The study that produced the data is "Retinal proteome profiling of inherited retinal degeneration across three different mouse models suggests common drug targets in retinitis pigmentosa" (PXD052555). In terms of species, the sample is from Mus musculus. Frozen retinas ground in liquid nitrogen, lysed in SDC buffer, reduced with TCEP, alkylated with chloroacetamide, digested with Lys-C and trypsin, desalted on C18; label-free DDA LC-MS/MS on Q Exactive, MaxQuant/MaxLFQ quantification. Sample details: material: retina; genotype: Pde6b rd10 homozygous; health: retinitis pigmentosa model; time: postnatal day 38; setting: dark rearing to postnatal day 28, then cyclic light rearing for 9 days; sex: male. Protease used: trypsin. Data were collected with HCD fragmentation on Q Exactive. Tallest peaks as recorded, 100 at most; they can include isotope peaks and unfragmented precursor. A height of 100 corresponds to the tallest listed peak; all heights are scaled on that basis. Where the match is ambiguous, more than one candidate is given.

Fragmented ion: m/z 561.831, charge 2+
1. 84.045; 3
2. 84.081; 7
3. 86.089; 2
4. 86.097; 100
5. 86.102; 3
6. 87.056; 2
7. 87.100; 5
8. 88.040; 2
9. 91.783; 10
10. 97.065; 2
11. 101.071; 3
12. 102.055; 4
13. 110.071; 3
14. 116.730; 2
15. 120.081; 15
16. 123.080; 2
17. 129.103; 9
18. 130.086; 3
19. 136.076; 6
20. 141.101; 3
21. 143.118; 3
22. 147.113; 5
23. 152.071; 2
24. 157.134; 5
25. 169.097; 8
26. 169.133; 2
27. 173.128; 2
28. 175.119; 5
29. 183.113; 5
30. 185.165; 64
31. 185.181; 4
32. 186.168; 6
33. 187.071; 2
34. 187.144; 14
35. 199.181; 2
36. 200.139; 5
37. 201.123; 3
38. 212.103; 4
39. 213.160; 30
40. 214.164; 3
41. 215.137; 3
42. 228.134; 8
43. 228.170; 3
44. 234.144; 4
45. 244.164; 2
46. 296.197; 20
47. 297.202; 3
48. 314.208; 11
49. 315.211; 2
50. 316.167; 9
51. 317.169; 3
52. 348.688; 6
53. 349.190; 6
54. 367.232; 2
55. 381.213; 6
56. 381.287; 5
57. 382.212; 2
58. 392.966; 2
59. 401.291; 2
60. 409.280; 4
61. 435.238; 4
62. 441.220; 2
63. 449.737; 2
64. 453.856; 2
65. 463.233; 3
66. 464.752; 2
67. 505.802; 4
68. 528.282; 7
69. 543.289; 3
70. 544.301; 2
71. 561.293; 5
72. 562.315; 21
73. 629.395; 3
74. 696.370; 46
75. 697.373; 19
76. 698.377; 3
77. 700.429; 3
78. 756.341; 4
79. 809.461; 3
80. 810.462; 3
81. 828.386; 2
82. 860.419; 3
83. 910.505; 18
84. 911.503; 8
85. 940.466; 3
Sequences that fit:
1. LVTIPAFFSK (secure, 99%)
Mods: none; Formula: C56H87N11O13; Monoisotopic mass: 1121.6485 Da; Share of listed intensity explained: 73%; Bond coverage: 7 of 9; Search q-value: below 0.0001; Source protein: Short-wave-sensitive opsin 1 (Opn1sw, P51491); Position in protein: 282-291; Protein's organism: Mus musculus; Measured neutral mass: 1121.647 Da; Order not fixed by the main ion series: L1-V2, P5-A6
What each peak is:
mz,ion
86.097,imm L/I
185.165,a2
696.370,y6
213.160,b2
296.197,b3-H2O
697.373,y6 iso1
910.505,y8
120.081,imm F
187.144,internal TI-CO
314.208,b3
316.167,internal PAF
129.103,y1-H2O
911.503,y8 iso1
169.097,internal PA
84.081,imm K-NH3
528.282,y4
381.213,y3
348.688,y6^2+
186.168,a2 iso1
87.100,imm L/I iso1
183.113,internal VT-H2O
147.113,y1
409.280,b4-H2O
234.144,y2
698.377,y6 iso2
201.123,internal VT
463.233,internal PAFF
141.101,internal PA-CO
215.137,internal TI
809.461,y7
214.164,b2 iso1
317.169,internal PAF iso1
130.086,y1-NH3
297.202,b3-H2O iso1
810.462,y7 iso1
173.128,internal VT-CO
315.211,b3 iso1
382.212,y3 iso1